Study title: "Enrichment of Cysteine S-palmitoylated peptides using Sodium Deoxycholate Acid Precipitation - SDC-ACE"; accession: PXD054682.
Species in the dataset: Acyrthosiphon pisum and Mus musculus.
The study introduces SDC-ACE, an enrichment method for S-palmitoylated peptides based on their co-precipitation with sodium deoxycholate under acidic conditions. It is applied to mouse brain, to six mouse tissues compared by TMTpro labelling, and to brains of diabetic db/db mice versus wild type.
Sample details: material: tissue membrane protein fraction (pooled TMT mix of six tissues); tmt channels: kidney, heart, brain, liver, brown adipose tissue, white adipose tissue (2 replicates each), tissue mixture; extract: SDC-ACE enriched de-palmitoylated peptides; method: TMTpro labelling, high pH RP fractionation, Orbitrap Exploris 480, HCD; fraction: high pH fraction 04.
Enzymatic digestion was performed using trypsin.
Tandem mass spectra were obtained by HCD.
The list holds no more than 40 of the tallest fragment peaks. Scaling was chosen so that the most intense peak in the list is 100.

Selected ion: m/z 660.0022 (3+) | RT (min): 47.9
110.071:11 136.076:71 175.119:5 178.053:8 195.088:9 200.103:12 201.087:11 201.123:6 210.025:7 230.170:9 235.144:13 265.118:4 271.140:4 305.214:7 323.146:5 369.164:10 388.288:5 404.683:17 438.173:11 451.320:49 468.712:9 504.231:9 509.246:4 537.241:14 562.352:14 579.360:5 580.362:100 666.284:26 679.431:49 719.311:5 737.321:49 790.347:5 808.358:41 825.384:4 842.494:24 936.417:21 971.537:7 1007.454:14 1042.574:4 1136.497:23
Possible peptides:
1. GHQDVEAAQAEYVEK(tmtpro) - 99%
Mods: a TMTpro tag on K15; Molecular formula: C79[13C]7H133N21[15N]2O30; Theoretical neutral mass: 1976.9764 Da; Error: +4.2 ppm; Bond coverage: 13 of 14; Source protein: Propionyl-CoA carboxylase beta chain, mitochondrial (Pccb, Q99MN9); Measured neutral mass: 1976.985 Da; Residues whose order the peaks leave open: G1-H2
Fragment matches: 110.071: immonium H, 136.076: immonium Y, 195.088: b2, 200.103: internal-AQ, 201.087: internal-EA, 271.140: internal-AAQ, 305.214: intact tag, 323.146: b3, 369.164: b7^2+, 404.683: b8^2+, 438.173: b4, 451.320: y1, 468.712: b9^2+, 504.231: b10^2+, 509.246: a5, 537.241: b5, 562.352: y2-H2O, 580.362: y2, 666.284: b6, 679.431: y3, 719.311: b7-H2O, 737.321: b7, 790.347: b8-H2O, 808.358: b8, 842.494: y4, 936.417: b9, 971.537: y5, 1007.454: b10, 1042.574: y6, 1136.497: b11